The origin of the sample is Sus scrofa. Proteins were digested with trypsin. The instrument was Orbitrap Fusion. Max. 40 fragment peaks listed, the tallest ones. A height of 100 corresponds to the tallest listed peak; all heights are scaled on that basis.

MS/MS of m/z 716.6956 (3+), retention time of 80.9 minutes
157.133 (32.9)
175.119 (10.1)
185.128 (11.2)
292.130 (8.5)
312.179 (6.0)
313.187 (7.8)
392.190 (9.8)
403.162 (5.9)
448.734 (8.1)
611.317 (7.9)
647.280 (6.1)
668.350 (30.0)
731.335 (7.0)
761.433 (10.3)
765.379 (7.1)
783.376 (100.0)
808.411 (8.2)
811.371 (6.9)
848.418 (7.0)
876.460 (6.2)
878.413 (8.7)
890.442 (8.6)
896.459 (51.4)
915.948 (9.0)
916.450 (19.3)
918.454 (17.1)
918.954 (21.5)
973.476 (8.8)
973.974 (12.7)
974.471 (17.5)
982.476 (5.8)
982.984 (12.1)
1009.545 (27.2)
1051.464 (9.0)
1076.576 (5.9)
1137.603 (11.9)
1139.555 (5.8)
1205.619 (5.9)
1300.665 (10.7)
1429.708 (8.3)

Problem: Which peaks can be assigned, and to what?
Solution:
| m/z | ion |
|---|---|
| 157.133 | a_2 |
| 175.119 | y_1 |
| 185.128 | b_2 |
| 292.130 | internal YQ |
| 312.179 | y_2 |
| 313.187 | b_3 |
| 392.190 | y_7++ |
| 448.734 | y_8++ |
| 668.350 | y_6 |
| 783.376 | y_7 |
| 808.411 | y_14++ |
| 848.418 | b_8 |
| 896.459 | y_8 |
| 918.454 | y_16++ |
| 918.954 | y_16++ M+1 |
| 973.476 | y_17-H2O++ |
| 973.974 | y_17-NH3++ |
| 974.471 | y_17-NH3++ M+1 |
| 982.476 | y_17++ |
| 982.984 | y_17++ M+1 |
| 1009.545 | y_9 |
| 1137.603 | y_10 |
| 1300.665 | y_11 |
| 1429.708 | y_12 |

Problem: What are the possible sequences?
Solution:
  ALQGYSVEYQLLN(+0.98)GGELHR 99%